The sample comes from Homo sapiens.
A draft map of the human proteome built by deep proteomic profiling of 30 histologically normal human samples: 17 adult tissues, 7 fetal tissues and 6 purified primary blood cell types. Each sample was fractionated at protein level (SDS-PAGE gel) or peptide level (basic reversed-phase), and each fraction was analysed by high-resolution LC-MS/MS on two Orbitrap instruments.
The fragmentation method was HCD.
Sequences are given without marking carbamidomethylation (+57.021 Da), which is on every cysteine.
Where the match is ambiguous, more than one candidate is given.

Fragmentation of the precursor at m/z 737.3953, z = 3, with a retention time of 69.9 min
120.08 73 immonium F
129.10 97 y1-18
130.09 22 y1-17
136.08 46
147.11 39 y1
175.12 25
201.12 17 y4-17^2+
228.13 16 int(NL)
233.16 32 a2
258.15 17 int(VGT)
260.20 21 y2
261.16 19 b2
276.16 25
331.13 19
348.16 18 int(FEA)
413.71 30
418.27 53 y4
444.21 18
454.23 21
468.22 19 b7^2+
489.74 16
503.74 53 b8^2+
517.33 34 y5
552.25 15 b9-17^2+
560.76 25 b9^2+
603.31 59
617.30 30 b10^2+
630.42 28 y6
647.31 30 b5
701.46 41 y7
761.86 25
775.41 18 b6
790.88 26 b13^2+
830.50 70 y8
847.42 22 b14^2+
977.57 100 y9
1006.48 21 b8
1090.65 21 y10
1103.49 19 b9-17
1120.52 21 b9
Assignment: LFRDDKCANLFEALVGTLK
Estimated confidence: near certain, 99%
Mods: only the fixed ones
Chemical formula: C99H160N26O29S
Source protein: Costars family protein ABRACL (ABRACL, Q9P1F3)
Position in protein: 33-51
Species: Homo sapiens
Precursor neutral mass: 2209.164 Da